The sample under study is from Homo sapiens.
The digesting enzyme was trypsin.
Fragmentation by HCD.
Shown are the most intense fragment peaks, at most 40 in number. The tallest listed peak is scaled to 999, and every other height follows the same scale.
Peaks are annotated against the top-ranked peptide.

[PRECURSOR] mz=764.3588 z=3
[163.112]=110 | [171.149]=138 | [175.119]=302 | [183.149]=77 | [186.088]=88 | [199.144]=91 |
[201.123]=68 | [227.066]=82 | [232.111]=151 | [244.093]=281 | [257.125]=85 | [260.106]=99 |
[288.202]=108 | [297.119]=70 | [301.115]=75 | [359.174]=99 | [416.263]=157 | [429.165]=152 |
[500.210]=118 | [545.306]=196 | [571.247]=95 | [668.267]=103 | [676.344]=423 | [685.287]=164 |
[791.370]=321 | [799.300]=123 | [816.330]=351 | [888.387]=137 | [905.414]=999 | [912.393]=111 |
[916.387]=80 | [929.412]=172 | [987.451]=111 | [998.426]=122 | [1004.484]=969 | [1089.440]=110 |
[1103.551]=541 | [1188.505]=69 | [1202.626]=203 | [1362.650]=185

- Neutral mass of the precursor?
  2290.055 Da, obtained as 3 × (m/z − 1.00728).

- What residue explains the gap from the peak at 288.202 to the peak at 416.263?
  The observed gap, 128.061, agrees with the residue mass of glutamine (Q), 128.059.

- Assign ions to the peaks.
  171.149	internal-VV-CO
175.119	y1
186.088	internal-QG
199.144	internal-VV
227.066	b2-NH3
232.111	internal-C[Carbamidomethyl]V-CO
244.093	b2
257.125	internal-GQA
260.106	internal-C[Carbamidomethyl]V
288.202	y2
301.115	b3
359.174	internal-NML
416.263	y3
500.210	b5
545.306	y4
571.247	b6
668.267	b7-NH3
676.344	y5
685.287	b7
791.370	y6
799.300	b8-NH3
816.330	b8
888.387	y7-NH3
905.414	y7
912.393	b9-NH3
929.412	b9
987.451	y8-NH3
1004.484	y8
1089.440	b10
1103.551	y9
1188.505	b11
1202.626	y10
1362.650	y11

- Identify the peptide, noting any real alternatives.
  DQGQAANMLC[Carbamidomethyl]VVVNDMEQLR
Chance of being right: 0.99

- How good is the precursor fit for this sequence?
  Compared with the calculated m/z (764.3574), the error amounts to +1.8 ppm.

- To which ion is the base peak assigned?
  What appears at m/z 905.414 is y7, namely the last 7 residues (NDMEQLR), charge 1+.